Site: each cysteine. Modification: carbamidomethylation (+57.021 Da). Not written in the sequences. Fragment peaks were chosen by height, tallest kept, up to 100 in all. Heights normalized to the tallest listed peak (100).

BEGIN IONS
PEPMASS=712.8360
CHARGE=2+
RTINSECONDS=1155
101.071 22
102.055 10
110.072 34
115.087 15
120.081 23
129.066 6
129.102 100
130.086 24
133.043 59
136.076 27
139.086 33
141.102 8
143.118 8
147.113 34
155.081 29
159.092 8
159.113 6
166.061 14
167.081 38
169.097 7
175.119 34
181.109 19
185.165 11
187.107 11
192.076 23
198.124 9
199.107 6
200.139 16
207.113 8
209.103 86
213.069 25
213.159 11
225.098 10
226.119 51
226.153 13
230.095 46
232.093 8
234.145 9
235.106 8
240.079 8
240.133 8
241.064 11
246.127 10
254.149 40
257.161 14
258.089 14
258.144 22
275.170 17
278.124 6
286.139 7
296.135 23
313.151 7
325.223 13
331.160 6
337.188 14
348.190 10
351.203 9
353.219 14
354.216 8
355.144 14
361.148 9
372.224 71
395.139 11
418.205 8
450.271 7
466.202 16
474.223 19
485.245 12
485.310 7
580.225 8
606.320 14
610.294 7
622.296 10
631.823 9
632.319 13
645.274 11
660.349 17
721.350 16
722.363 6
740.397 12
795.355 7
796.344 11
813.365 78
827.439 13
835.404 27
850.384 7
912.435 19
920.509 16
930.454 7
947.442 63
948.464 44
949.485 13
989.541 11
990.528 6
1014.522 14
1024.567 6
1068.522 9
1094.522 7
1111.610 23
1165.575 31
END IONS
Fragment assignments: [(175.119, "y1"), (606.320, "y5"), (721.350, "y6"), (850.384, "y7"), (947.442, "y8"), (474.223, "y8 2+"), (1094.522, "y9"), (187.107, "b2"), (331.160, "b4"), (169.097, "b2-H2O"), (226.119, "b3-H2O"), (313.151, "b4-H2O"), (159.113, "a2"), (102.055, "immonium E"), (120.081, "immonium F")]
Peptide candidates: {"VSGSFPEDSSKER": "90%"}
Elemental formula: C59H93N17O24 | Monoisotopic mass: 1423.6579 Da | Protein: Syntaxin-7 (STX7, O15400) | Location: 128-140 | Species: Homo sapiens | Measured neutral mass: 1423.657 Da | Order not shown by the fragments: V1-S2, G3-S4, S9-E12

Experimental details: Organism(s): Homo sapiens. Enzymatic digestion was performed using trypsin. MS instrument: Q Exactive | fragmentation: HCD.